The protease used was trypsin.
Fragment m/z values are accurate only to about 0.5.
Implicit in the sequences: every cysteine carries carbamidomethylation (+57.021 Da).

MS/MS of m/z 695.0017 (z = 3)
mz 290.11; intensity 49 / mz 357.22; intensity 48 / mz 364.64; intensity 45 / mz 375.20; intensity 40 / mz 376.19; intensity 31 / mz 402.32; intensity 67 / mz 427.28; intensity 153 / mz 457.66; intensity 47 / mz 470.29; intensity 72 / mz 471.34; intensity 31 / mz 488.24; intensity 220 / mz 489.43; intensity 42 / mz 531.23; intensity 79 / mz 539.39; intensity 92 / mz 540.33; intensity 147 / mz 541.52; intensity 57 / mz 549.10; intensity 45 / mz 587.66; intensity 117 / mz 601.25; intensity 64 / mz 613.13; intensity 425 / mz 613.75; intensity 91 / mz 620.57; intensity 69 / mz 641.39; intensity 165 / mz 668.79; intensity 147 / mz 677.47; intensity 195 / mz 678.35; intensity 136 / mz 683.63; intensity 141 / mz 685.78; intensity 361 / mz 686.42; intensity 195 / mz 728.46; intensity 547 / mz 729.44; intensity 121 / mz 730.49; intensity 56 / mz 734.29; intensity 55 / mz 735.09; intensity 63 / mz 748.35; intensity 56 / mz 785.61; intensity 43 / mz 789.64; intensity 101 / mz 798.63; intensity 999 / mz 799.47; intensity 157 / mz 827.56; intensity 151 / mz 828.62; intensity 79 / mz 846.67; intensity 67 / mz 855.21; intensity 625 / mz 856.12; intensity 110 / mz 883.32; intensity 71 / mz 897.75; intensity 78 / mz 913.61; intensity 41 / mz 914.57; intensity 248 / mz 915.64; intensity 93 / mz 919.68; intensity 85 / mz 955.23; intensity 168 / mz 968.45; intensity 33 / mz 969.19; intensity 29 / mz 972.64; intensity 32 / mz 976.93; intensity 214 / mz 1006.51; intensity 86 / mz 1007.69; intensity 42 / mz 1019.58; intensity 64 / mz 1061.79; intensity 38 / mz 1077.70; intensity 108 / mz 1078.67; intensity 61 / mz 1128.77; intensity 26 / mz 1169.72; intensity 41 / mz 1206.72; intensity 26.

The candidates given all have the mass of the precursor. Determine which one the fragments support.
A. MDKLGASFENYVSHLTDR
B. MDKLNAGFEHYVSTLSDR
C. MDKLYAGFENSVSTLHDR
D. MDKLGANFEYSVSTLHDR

D - MDKLGANFEYSVSTLHDR.

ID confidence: very high, 99%
Labelled peaks:
290.11	y2
427.28	y3
540.33	y4
641.39	y5
728.46	y6
827.56	y7
914.57	y8
1077.70	y9
539.39	y9^2
1206.72	y10
677.47	y11^2
798.63	y14^2
855.21	y15^2
613.13	y16^3
976.93	y17^2
375.20	b3
488.24	b4
1006.51	b9
1169.72	b10
897.75	b16^2
955.23	b17^2
789.64	y14-18^2
357.22	b3-18
470.29	b4-18
489.43	b4 isotope
541.52	y4 isotope
729.44	y6 isotope
828.62	y7 isotope
915.64	y8 isotope
1007.69	b9 isotope
1078.67	y9 isotope